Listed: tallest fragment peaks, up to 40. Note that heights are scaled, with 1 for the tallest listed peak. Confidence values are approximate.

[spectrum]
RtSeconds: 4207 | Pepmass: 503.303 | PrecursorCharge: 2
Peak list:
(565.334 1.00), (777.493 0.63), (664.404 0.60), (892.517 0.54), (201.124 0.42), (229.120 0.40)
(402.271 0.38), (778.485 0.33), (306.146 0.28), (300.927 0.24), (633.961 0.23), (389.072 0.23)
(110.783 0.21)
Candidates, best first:
#1 LDLVYAALK (0.99)
Elemental formula: C48H80N10O13; Theoretical neutral mass: 1004.5906 Da; Intensity explained: 77%; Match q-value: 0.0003; Protein's organism: Rattus norvegicus; Neutral mass: 1004.591 Da
Annotated peaks: 402.27: y4 | 565.33: y5 +Y | 664.40: y6 +V | 777.49: y7 +L | 892.52: y8 +D | 229.12: b2 +LD | 201.12: a2 | 306.15: internal YAA

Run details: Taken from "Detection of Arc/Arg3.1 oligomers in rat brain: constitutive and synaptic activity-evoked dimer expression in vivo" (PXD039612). The sample was obtained from Rattus norvegicus. Proteins were cut into peptides with trypsin. The spectra come from Orbitrap Exploris 480, and fragmentation was by HCD.